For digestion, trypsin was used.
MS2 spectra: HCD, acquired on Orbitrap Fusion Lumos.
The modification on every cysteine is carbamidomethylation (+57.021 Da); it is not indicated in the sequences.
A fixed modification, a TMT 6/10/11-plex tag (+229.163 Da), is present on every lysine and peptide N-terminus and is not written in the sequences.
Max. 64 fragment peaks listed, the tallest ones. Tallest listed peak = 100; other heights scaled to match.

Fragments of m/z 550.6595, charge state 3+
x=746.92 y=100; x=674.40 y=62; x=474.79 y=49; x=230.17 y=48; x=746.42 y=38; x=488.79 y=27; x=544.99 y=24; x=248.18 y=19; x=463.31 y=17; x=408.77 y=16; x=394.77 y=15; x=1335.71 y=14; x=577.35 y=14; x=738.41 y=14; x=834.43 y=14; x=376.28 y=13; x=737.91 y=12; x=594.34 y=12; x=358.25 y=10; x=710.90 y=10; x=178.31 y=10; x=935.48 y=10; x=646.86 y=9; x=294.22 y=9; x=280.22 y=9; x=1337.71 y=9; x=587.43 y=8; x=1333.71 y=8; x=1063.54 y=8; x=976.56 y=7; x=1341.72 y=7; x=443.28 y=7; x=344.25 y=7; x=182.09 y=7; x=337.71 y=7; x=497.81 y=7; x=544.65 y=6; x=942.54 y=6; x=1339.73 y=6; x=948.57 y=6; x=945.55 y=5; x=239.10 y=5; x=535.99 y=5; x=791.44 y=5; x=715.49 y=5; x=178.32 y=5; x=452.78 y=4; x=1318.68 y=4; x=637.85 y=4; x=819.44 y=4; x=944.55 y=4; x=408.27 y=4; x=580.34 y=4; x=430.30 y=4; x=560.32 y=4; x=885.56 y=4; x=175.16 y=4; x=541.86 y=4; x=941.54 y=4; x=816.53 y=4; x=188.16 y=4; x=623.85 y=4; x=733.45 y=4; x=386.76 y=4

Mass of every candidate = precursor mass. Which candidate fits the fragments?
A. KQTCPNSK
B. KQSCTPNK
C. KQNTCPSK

Choice A, KQTCPNSK.

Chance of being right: 99%
Marked peaks:
376.28 y1
463.31 y2
577.35 y3
674.40 y4
337.71 y4++
834.43 y5
935.48 y6
1063.54 y7
587.43 b1
294.22 b1++
715.49 b2
358.25 b2++
816.53 b3
408.77 b3++
976.56 b4
488.79 b4++
594.34 b6++
637.85 b7++
560.32 y3-NH3
948.57 a4
544.65 prec-H2O+++
544.99 prec-NH3+++
230.17 tag ion